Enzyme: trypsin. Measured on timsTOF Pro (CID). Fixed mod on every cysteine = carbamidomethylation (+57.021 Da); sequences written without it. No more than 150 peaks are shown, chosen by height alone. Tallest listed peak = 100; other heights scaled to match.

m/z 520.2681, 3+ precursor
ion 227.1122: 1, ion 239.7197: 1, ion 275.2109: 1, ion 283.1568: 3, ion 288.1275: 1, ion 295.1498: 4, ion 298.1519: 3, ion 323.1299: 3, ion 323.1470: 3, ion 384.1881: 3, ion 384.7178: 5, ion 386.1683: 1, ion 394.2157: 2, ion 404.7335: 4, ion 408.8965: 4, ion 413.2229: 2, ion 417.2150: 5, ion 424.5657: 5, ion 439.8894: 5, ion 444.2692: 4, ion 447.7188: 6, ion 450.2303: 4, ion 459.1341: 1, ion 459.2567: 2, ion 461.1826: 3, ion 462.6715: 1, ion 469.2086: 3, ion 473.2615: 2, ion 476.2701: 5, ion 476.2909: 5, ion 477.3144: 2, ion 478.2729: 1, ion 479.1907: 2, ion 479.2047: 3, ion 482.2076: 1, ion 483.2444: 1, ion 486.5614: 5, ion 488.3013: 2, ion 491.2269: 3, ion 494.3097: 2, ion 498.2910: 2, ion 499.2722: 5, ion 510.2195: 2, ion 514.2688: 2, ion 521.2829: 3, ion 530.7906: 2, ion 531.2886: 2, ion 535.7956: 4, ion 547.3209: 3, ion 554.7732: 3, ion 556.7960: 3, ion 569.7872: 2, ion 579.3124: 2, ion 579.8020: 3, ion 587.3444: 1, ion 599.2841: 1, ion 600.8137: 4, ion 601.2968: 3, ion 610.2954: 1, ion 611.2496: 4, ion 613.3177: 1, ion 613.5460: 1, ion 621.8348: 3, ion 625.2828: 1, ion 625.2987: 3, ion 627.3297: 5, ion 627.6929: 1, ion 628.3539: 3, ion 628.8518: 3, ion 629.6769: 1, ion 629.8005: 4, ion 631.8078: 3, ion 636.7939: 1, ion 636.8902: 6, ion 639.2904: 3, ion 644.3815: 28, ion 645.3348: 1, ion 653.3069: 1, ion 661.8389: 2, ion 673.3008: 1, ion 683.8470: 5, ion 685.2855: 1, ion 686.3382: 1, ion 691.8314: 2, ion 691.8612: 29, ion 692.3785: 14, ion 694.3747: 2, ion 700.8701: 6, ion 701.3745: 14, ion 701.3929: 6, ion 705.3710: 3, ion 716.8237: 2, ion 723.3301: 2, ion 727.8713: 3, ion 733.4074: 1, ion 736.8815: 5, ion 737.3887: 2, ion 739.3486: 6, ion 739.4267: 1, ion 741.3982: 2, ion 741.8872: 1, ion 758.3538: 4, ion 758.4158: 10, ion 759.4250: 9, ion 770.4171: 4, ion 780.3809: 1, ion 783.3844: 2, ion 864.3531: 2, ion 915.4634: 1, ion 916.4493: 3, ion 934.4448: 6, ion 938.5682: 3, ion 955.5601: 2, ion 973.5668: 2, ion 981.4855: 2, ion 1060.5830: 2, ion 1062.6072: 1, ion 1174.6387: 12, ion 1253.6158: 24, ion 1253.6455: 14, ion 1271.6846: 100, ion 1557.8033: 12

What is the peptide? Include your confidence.
SAEPNSSKNPASNKK
Conf.: 99%

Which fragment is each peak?
275.2109	y2
288.1275	b3
386.1683	PNSS internal
417.2150	NSSK internal
424.5657	y12+++
459.2567	y4-NH3
476.2909	y4
478.2729	y9-H2O++
514.2688	precursor-H2O+++
530.7906	y10++
531.2886	y10++ isotope
547.3209	y5
579.3124	y11-NH3++
627.3297	y12-H2O++
644.3815	y6
691.8612	y13-H2O++
700.8701	y13++
727.8713	y14-NH3++
741.3982	y7-NH3
758.4158	y7
759.4250	y7 isotope
783.3844	b8-H2O
955.5601	y9-H2O
973.5668	y9
1060.5830	y10
1174.6387	y11
1253.6455	y12-H2O
1271.6846	y12